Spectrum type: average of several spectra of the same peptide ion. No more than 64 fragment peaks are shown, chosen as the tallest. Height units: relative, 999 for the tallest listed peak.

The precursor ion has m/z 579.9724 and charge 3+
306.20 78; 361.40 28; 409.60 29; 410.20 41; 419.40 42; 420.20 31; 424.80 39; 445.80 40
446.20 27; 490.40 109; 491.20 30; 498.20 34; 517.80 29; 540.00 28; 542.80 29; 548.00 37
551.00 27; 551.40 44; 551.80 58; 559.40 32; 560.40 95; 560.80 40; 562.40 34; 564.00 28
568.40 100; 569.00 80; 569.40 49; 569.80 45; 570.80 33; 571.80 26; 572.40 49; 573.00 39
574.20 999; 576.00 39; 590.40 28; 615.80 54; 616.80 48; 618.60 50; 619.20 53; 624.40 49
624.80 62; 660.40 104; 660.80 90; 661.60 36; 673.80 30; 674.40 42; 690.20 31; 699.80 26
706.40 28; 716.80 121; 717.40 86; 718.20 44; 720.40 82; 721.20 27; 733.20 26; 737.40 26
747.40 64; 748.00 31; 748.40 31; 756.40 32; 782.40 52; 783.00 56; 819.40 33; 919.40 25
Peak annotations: y2 +MR = 306.20; y3 +L = 419.40; y4 +A = 490.40; y6 +TE = 720.40; y8 +AQ = 919.40; b5 = 559.40; b6 +F = 706.40; b7 +L = 819.40; b10 2+ +AQT = 560.40; b12 2+ +EA = 660.40; b13 2+ +L = 716.80; precursor-H2O 3+ = 574.20; y4 iso1 = 491.20
Rank 1: ILM[+15.9949]ANFLAQTEALMR
How sure: very strong
Modified residues: oxidation on M3
Matched intensity: 45%
Bond coverage: 8 of 14

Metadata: The sample under study is from Danio rerio. Fragmented using CID. Expect fragment mass errors of up to 0.5 m/z.